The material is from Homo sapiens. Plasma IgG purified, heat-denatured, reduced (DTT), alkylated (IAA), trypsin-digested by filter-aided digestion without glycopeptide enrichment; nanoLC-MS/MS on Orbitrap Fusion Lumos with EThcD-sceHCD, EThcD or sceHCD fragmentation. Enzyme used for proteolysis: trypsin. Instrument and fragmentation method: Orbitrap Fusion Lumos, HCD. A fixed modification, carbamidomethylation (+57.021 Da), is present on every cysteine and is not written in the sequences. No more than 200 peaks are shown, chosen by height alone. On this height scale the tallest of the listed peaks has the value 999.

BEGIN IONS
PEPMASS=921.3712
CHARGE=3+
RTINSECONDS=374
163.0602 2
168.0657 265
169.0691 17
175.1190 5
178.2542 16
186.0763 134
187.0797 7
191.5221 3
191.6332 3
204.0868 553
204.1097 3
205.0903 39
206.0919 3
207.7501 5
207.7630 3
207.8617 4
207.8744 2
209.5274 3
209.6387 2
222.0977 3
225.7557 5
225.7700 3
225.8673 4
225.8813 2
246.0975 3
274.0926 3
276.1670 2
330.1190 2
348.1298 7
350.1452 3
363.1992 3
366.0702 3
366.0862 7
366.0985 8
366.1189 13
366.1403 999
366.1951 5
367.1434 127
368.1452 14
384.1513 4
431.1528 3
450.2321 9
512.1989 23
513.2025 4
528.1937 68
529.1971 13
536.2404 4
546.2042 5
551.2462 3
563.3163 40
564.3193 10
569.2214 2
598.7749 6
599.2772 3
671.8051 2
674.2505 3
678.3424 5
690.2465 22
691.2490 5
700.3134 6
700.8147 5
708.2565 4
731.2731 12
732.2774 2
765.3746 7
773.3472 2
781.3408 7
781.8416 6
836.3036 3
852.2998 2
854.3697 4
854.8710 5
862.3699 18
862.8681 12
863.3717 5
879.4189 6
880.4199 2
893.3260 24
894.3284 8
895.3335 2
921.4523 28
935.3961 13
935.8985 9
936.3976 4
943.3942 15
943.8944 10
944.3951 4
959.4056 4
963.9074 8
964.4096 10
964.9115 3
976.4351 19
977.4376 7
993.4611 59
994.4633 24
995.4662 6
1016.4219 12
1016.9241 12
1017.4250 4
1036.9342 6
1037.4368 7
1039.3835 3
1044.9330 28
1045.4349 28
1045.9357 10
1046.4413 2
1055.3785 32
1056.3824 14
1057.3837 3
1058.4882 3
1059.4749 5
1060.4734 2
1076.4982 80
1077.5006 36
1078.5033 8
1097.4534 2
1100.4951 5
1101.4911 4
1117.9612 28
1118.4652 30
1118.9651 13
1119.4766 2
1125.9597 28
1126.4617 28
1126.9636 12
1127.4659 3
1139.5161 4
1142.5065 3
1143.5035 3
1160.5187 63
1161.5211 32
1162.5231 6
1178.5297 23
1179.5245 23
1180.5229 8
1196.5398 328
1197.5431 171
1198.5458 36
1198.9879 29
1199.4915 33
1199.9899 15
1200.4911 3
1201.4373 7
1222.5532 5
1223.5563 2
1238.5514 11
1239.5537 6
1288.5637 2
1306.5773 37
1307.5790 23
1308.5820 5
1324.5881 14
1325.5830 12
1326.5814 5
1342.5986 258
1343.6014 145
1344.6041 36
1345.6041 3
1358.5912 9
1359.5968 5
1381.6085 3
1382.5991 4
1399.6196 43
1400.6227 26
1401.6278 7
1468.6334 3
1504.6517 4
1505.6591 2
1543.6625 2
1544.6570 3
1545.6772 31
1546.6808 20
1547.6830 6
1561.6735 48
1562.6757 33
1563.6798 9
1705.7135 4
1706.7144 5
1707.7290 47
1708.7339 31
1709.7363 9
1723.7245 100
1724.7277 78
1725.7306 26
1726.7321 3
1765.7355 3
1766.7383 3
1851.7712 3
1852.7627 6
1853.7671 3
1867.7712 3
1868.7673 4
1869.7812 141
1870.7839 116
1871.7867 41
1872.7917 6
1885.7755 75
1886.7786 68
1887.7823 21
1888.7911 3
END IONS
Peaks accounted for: -
Top candidate: none found